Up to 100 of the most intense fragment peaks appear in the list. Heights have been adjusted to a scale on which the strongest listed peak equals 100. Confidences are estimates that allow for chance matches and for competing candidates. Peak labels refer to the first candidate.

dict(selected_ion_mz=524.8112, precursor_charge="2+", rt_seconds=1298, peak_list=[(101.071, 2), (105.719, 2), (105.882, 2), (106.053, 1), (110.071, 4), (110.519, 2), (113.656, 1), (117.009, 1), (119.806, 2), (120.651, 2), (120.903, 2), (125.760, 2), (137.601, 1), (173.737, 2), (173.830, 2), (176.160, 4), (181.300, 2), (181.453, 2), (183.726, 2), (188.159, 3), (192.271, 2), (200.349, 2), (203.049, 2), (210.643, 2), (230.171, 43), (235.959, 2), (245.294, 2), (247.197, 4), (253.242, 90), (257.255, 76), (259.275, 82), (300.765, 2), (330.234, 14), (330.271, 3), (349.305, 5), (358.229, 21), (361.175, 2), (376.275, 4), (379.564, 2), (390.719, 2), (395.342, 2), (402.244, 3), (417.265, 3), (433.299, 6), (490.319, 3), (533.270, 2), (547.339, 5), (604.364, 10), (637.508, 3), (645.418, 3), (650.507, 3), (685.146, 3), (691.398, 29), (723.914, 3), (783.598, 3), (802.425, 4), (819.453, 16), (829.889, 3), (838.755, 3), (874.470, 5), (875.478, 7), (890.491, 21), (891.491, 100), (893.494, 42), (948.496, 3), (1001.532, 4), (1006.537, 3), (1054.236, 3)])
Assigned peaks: y1 +K[TMT6plex] (376.275); y2 +G (433.299); y3 +G (490.319); y4 +G (547.339); y5 +G (604.364); y6 +S (691.398); b1 +[TMT6plex]-Q (358.229); a1 (330.234); a2 (417.265); imm(Q) (101.071); tag ion (230.171)
Plausible peptides:
1. [TMT6plex]-QSGGGGK[TMT6plex]	very likely, 90%
Mods: a TMT 6/10/11-plex tag on the N-terminus and a TMT 6/10/11-plex tag on K7 | Chemical formula: C38[13C]8H79N11[15N]2O14 | Calculated mass: 1047.6079 Da | Error: -0.0 ppm | Matched intensity: 20% | Backbone bonds with an ion: 6 of 6 | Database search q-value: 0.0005 | From protein: Dynein axonemal heavy chain 7 (MGAL_10B059751, A0A8B6GAC6) | Protein positions: 3035-3041 | Order taken from the database: none

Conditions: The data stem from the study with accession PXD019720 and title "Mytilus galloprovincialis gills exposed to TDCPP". Taxonomy: Mytilus galloprovincialis. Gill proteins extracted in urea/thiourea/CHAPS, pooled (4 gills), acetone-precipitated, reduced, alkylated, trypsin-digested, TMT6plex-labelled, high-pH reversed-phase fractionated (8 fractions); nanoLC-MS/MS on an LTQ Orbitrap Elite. Experimental condition: run type: fraction series; material: gills; mixed conditions: control, solvent control (acetone) and TDCPP 10 µg/L at 7 and 28 days; extract: high pH reversed-phase peptide fraction; fraction: fraction 4. The proteins had been digested by trypsin. Instrument = LTQ Orbitrap Elite.